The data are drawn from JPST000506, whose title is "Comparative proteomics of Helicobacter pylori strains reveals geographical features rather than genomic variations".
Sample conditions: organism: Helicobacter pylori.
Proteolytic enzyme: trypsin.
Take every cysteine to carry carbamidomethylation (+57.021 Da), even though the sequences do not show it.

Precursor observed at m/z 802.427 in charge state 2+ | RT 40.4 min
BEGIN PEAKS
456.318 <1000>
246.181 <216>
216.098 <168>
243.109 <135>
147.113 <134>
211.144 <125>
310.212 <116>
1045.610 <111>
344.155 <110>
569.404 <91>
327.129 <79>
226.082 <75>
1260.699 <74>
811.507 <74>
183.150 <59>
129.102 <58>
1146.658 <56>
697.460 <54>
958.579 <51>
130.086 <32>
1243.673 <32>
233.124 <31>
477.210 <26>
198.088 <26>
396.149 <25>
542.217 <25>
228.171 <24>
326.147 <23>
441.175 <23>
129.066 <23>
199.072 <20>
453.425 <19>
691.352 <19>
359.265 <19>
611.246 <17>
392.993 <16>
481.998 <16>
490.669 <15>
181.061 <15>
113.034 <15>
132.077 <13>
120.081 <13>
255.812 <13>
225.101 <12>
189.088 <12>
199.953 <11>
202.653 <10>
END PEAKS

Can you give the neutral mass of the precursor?
Neutral mass = 2 × (m/z − 1.00728) = 1602.839 Da.

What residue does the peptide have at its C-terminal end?
Lysine, K.

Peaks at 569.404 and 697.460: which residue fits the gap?
They sit 128.056 apart, and that matches glutamine (Q) (residue mass 128.059).

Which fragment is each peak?
y1 +K (147.113), y2 +V (246.181), y3 +I (359.265), y4 +P (456.318), y5 +I (569.404), y6 +Q (697.460), y7 +N (811.507), y8 +F (958.579), y9 +S (1045.610), y10 +T (1146.658), y11 +N (1260.699), b2 +TN (216.098), b3 +Q (344.155), y1-H2O (129.102), y1-NH3 (130.086), y2-H2O (228.171), y11-NH3 (1243.673), b2-H2O (198.088), b2-NH3 (199.072), b3-H2O (326.147), b3-NH3 (327.129), b4-NH3 (441.175), b5-NH3 (542.217), int(IP-CO) (183.150), int(TS) (189.088), int(IP) (211.144), int(NQ) (243.109), int(PIV) (310.212), int(SFNQ) (477.210), immonium F (120.081)

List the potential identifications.
TNQNTSFNQIPIVK (0.99)

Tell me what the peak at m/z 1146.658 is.
The m/z 1146.658 peak is y10, meaning the last 10 residues (TSFNQIPIVK), charge 1+.

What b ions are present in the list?
b2 and b3.